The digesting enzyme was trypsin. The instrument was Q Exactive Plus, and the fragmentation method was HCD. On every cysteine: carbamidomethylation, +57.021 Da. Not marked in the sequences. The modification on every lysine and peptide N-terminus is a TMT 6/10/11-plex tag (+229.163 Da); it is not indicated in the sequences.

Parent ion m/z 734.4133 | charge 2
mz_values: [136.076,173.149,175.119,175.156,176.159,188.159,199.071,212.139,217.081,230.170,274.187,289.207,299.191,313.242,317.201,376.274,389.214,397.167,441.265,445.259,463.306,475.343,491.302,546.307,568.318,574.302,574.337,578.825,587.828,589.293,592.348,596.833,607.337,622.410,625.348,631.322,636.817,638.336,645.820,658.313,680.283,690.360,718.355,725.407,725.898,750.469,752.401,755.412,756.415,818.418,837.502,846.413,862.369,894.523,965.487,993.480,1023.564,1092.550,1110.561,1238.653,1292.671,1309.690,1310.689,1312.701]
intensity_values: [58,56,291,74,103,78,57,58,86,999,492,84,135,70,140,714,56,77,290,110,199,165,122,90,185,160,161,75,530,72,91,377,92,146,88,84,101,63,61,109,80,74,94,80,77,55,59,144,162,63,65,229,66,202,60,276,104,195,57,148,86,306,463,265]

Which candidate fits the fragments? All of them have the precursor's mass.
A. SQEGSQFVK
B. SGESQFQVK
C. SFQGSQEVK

Choice A, SQEGSQFVK. The matched b and y ions number 15 for A, 7 for B and 5 for C.

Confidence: firm
Fragment ions:
- 230.17: intact tag
- 289.21: a1
- 317.20: b1
- 376.27: y1
- 445.26: b2
- 475.34: y2
- 546.31: a3
- 574.30: b3
- 622.41: y3
- 631.32: b4
- 690.36: a5
- 718.36: b5
- 725.41: prec-18^2+
- 725.90: prec-17^2+
- 750.47: y4
- 818.42: a6
- 837.50: y5
- 846.41: b6
- 894.52: y6
- 965.49: a7
- 993.48: b7
- 1023.56: y7
- 1092.55: b8